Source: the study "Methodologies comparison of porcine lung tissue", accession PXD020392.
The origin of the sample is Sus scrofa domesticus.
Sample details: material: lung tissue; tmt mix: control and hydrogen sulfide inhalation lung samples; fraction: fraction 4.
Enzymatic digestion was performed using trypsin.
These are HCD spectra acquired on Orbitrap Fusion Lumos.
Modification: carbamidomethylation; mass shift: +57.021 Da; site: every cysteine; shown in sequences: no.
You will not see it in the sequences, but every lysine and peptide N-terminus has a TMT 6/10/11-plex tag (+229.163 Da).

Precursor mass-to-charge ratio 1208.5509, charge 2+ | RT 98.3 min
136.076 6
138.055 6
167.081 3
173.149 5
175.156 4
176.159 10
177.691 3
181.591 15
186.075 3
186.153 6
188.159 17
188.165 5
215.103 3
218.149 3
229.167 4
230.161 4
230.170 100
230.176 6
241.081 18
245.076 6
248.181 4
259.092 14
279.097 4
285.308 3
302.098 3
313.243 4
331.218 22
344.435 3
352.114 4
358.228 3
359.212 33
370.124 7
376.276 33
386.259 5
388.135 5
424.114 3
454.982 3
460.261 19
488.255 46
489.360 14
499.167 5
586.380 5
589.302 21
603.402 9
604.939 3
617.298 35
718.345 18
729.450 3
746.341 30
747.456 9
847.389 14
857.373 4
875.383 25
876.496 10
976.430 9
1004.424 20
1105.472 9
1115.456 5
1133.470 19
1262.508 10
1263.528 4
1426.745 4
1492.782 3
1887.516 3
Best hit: EEEEEEEEYDEGSNLK
Probability correct: 0.99
Elemental formula: C95[13C]8H156N20[15N]2O44
Theoretical neutral mass: 2415.0855 Da
Precursor error: +0.7 ppm
Backbone bonds with an ion: 13 of 15
Protein: Malectin (MLEC, A0A0B8S049)
Organism: Sus scrofa
Measured neutral mass: 2415.087 Da
Residues the ladder does not order: Y9-D10, G12-S13
Ions assigned:
  230.17 intact tag
  488.26 b2
  617.30 b3
  359.21 b1
  376.28 y1
  746.34 b4
  875.38 b5
  331.22 a1
  589.30 a3
  1004.42 b6
  460.26 a2
  1133.47 b7
  718.35 a4
  241.08 internal EE-H2O
  847.39 a5
  259.09 internal EE
  489.36 y2
  1262.51 b8
  876.50 y6
  747.46 y5
  976.43 a6
  1105.47 a7
  603.40 y3
  370.12 internal EEE-H2O
  136.08 imm(Y)
  245.08 internal DE
  1115.46 b7-H2O
  388.14 internal EEE
  586.38 y3-NH3
  857.37 b5-H2O
  279.10 internal YD
  302.10 internal DEG
  729.45 y5-H2O